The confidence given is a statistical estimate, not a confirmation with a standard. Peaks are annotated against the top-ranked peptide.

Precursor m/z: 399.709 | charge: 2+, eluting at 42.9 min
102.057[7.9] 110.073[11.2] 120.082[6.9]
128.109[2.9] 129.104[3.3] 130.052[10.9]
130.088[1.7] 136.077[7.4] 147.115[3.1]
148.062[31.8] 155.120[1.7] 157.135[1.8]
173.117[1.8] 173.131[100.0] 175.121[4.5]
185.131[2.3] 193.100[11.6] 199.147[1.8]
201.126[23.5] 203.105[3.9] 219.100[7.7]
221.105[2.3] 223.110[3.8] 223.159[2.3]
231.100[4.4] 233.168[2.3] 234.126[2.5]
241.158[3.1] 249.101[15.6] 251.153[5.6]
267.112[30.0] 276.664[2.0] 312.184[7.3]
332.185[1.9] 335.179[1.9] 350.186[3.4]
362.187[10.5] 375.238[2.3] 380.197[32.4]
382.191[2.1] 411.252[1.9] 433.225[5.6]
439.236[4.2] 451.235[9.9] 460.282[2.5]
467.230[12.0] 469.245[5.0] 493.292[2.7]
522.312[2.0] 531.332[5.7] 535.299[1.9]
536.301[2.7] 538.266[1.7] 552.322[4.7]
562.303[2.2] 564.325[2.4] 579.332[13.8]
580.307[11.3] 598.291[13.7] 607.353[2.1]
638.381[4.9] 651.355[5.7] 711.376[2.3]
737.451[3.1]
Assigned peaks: 102.057 (imm E) | 110.073 (imm H) | 130.052 (y(1)-H2O) | 148.062 (y(1)) | 157.135 (LA-CO internal) | 173.131 (a(2)) | 185.131 (LA internal) | 201.126 (b(2)) | 219.100 (y(2)) | 223.159 (HL-CO internal) | 249.101 (EH-H2O internal) | 251.153 (HL internal) | 267.112 (EH internal) | 332.185 (y(3)) | 362.187 (LEH-H2O internal) | 380.197 (LEH internal) | 439.236 (a(4)) | 451.235 (y(4)-H2O) | 467.230 (b(4)) | 469.245 (y(4)) | 562.303 (b(5)-H2O) | 598.291 (y(5)) | 651.355 (b(6)) | 711.376 (y(6))
Interpretation: SLEHLAE
Confidence: 0.99
Competing matches: none
Modifications: none
Formula: C34H55N9O13
Calculated monoisotopic mass: 797.3919 Da
Bond coverage: 6 of 6
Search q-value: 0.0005
Protein: Small ribosomal subunit protein uS5 (rpsE, A0AB35FZU4)
Organism: Leuconostoc gelidum
Cleavage: one end was not made by the enzyme
Order taken from the database: none

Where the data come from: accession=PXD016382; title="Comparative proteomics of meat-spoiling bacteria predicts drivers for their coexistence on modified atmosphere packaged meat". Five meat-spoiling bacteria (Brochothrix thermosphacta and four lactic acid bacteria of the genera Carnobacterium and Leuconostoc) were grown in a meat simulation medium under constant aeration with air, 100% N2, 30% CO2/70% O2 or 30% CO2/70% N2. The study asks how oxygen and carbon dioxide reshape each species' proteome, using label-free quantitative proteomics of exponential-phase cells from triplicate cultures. Digest: trypsin. The mass spectrometer used was Q Exactive HF-X, with HCD as the fragmentation method.